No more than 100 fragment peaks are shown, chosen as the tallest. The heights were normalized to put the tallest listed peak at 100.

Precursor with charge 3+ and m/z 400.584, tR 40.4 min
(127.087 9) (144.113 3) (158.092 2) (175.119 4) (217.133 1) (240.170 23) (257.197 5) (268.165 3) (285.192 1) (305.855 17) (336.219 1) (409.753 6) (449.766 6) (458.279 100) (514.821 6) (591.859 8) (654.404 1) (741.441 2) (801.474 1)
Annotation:
y1: 175.119
y5²⁺: 336.219
y6²⁺: 409.753
y7²⁺: 458.279
y7³⁺: 305.855
y8²⁺: 514.821
b2: 285.192
y1-NH3: 158.092
y5-NH3: 654.404
y6-NH3: 801.474
y7-NH3²⁺: 449.766
b2-NH3: 268.165
a1: 144.113
a2: 257.197
internal PFQRLV: 741.441
Suggested sequence: (carb)-KLPFQRLVR
Probability correct: 98%
Chemical formula: C55H94N18O12
Bond coverage: 5 of 8
Neutral mass: 1198.730 Da
Residues the ladder does not order: Q5-V8

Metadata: The biological material was derived from Homo sapiens. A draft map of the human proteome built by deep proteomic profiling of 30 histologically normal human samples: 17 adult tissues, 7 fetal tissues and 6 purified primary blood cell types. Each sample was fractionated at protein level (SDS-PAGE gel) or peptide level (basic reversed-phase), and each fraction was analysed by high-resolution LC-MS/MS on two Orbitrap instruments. Sample conditions: clinical group: histologically normal; time: adult; material: CD4+ T cells; extract: SDS-PAGE gel protein fractionation; method: gel fractionation, LTQ Orbitrap Velos; fraction: 02. enzyme=trypsin. Fragmentation technique: HCD.